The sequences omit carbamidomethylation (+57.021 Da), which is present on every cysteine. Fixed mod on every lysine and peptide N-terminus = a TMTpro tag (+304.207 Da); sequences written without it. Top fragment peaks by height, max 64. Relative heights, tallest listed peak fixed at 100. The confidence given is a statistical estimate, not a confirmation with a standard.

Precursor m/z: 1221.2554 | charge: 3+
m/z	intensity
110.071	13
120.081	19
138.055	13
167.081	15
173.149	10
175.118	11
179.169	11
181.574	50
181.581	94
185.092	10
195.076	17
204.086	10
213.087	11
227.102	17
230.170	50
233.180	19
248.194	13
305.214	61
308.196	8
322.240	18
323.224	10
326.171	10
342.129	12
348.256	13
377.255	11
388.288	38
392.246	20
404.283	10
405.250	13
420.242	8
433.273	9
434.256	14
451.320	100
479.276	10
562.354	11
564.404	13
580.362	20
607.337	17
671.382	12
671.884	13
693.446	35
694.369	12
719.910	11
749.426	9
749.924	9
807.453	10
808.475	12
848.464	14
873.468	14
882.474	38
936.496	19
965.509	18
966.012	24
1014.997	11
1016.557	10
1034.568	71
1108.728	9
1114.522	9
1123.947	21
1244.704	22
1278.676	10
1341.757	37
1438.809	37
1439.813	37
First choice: SSQSLEEKS(ph)QS(ph)PS(ph)PPPLPEDLEK
P(correct): 95%
Formula: C131[13C]21H251N30[15N]6O60P3
Calculated mass: 3660.7436 Da
Backbone bonds with an ion: 15 of 22
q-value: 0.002
Precursor neutral mass: 3660.744 Da
Peak identities:
| m/z | ion |
|---|---|
| 451.320 | y1 |
| 580.362 | y2 |
| 693.446 | y3 |
| 808.475 | y4 |
| 1034.568 | y6 |
| 1244.704 | y8 |
| 1341.757 | y9 |
| 671.382 | y9(2+) |
| 1438.809 | y10 |
| 719.910 | y10(2+) |
| 392.246 | b1 |
| 479.276 | b2 |
| 607.337 | b3 |
| 694.369 | b4 |
| 807.453 | b5 |
| 936.496 | b6 |
| 749.426 | b8(2+) |
| 562.354 | y2-H2O |
| 1016.557 | y6-H2O |
| 308.196 | PPL internal |
| 342.129 | PED internal |
| 405.250 | PPPL internal |
| 305.214 | whole tag |
| 671.884 | y9(2+)+i |
| 749.924 | b8(2+)+i |
| 1439.813 | y10+i |

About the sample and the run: Organism(s): Mus musculus. Conditions of this sample: material: bone marrow-derived macrophages. The proteins had been digested by trypsin. Spectra were recorded on Orbitrap Eclipse using HCD fragmentation.